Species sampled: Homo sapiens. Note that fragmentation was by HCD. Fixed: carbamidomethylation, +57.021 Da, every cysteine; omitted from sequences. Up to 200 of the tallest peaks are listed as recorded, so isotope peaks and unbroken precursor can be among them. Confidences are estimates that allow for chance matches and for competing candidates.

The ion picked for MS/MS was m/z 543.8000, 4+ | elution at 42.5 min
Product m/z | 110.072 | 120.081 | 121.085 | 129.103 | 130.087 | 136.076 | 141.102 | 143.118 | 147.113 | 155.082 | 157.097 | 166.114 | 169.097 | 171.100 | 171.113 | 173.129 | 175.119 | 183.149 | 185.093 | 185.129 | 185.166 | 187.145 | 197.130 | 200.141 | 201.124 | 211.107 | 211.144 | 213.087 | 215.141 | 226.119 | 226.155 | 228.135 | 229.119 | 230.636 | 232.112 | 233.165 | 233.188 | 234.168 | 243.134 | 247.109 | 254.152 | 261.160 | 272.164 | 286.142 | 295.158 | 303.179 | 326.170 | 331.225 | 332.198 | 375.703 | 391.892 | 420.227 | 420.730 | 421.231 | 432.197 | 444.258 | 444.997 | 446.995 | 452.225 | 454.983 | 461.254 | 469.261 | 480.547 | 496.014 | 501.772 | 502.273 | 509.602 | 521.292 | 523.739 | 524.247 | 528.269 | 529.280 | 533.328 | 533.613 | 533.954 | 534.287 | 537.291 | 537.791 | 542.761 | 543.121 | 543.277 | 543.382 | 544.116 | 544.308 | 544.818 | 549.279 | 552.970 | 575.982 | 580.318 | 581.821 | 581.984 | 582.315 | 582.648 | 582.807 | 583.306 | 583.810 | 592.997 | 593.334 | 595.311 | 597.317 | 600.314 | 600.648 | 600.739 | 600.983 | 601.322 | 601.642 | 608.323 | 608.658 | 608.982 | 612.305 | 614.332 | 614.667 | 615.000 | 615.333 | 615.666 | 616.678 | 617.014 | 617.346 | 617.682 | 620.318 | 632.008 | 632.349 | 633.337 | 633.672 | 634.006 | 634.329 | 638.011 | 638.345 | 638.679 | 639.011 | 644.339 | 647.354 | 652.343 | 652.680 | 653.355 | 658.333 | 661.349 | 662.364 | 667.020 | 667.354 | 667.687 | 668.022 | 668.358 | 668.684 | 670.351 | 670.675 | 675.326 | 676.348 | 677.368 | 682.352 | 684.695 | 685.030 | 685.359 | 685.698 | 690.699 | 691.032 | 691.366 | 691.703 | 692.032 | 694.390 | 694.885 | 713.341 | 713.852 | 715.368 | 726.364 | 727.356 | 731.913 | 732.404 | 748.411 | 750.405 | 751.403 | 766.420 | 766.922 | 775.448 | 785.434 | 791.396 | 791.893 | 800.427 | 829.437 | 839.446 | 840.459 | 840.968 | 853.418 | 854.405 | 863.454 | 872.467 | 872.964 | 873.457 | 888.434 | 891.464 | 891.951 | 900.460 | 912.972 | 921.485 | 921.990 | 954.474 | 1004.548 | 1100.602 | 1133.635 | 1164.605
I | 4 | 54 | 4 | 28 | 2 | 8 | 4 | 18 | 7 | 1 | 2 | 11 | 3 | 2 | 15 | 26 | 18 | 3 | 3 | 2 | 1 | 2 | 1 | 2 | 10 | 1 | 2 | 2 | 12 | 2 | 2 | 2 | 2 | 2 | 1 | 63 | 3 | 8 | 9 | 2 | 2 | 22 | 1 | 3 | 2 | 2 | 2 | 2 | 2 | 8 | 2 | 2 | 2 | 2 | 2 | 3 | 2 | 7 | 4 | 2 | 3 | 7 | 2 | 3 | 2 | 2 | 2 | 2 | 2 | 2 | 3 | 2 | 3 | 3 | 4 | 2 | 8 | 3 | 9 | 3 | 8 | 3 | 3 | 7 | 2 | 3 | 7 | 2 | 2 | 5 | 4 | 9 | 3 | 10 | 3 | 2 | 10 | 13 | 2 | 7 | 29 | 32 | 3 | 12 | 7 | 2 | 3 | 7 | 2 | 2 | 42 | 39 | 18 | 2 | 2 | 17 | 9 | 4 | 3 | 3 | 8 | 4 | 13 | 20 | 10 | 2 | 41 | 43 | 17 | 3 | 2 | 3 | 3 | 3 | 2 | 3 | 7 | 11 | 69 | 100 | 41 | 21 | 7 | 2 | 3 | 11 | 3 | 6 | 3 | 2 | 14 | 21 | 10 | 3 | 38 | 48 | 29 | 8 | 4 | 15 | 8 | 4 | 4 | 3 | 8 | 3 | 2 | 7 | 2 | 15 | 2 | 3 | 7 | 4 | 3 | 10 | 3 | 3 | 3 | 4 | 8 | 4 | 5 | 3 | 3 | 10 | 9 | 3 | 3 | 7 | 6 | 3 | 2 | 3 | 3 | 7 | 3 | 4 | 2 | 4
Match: FIAPSGHGLKPLDIEFM[Oxidation]KR, probability 0.99
Modified residues: oxidation on M17
Monoisotopic mass: 2171.1561 Da
Matched intensity: 36%
Backbone bonds with an ion: 13 of 18
Protein: Septin-7 (SEPTIN7, Q16181)
Residues whose order the peaks leave open: F1-I2, L9-K10, P11-L12, F16-K18
Fragment annotation: 110.072 is imm H; 120.081 is imm F; 121.085 is imm F 13C; 141.102 is int(AP-CO); 143.118 is int(GL-CO); 157.097 is int(PS-CO); 169.097 is int(AP); 171.113 is int(GL); 175.119 is y(1); 183.149 is int(PL-CO); 185.093 is int(PS); 185.129 is int(IA); 201.124 is int(LD-CO); 211.144 is int(PL); 215.141 is int(IE-CO); 226.155 is int(KP); 229.119 is int(LD); 233.165 is a(2); 234.168 is a(2) 13C; 243.134 is int(IE); 261.160 is b(2); 326.170 is int(PLD); 332.198 is b(3); 420.227 is y(6)++; 469.261 is y(11)+++; 533.954 is y(13)+++; 534.287 is y(13)+++ 13C; 549.279 is int(PSGHGL); 552.970 is y(14)+++; 581.984 is y(15)+++; 582.807 is y(9)++; 583.306 is y(9)++ 13C; 583.810 is y(9)++ 13C2; 597.317 is y(4); 614.332 is y(16)+++; 614.667 is y(16)+++ 13C; 615.000 is y(16)+++ 13C2; 615.333 is y(16)+++ 13C3; 638.011 is y(17)+++; 638.345 is y(17)+++ 13C; 638.679 is y(17)+++ 13C2; 639.011 is y(17)+++ 13C3; 662.364 is y(5)-CH4SO; 694.390 is y(11)-H2O++; 715.368 is int(PLDIEF); 726.364 is y(5); 731.913 is y(12)++; 775.448 is y(6)-CH4SO; 800.427 is y(13)++; 839.446 is y(6); 863.454 is y(15)-H2O++; 872.467 is y(15)++; 872.964 is y(15)++ 13C; 954.474 is y(7); 1004.548 is y(18)-NH3++; 1164.605 is y(9)